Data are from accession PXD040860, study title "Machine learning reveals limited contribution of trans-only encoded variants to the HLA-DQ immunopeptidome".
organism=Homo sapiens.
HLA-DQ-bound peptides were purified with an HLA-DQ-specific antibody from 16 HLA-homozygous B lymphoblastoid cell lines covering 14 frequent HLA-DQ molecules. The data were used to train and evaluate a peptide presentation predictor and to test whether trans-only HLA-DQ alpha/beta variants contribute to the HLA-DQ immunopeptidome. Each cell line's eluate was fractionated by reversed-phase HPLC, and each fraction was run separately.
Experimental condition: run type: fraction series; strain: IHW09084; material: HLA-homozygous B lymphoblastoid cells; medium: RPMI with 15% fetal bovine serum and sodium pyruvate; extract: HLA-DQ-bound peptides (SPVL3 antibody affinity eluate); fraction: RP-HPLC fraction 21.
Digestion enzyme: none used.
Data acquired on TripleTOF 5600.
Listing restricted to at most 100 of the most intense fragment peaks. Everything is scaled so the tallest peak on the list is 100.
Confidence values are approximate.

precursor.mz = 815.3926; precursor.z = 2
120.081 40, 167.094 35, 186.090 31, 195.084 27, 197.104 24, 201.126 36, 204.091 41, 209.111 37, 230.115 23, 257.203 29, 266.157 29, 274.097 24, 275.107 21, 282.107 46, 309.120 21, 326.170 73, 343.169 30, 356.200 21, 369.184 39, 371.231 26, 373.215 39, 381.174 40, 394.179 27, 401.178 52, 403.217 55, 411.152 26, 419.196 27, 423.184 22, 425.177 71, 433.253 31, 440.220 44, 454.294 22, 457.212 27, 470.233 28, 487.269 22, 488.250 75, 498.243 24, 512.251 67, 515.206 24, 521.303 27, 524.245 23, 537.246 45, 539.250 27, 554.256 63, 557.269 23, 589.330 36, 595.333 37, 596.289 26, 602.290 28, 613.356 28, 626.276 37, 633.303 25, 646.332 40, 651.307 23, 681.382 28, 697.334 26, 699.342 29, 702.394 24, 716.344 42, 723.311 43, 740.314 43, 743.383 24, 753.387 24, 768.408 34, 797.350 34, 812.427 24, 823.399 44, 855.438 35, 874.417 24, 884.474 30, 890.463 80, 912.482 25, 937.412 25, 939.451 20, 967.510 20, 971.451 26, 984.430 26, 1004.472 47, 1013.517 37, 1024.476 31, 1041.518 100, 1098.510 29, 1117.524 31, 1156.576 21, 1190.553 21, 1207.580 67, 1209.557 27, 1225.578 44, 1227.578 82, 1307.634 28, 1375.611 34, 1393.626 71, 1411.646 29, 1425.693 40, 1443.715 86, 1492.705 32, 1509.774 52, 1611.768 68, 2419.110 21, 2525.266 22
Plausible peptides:
* ADPDLNNPFKDPSVT (probable)
Molecular formula: C71H108N18O26
Protein match: Secretory carrier-associated membrane protein 1 (SCAMP1, O15126)
Position in protein: 10-24
Order not fixed by the main ion series: A1-D2, P3-N6, P8-F9, K10-D11, P12-S13, V14-T15
Labelled peaks: 1443.715 y13; 1227.578 b11; 890.463 y8; 488.250 internal-PFKD; 326.170 internal-PDL; 1393.626 b13-18; 554.256 internal-PDLNN; 403.217 y4; 740.314 b7; 646.332 y6; 1425.693 y13-18; 120.081 F immonium; 626.276 b6; 201.126 y2-18; 1492.705 b14-18; 1411.646 b13; 1209.557 b11-18; 697.334 b13-18^2; 984.430 b9; 651.307 internal-PDLNNP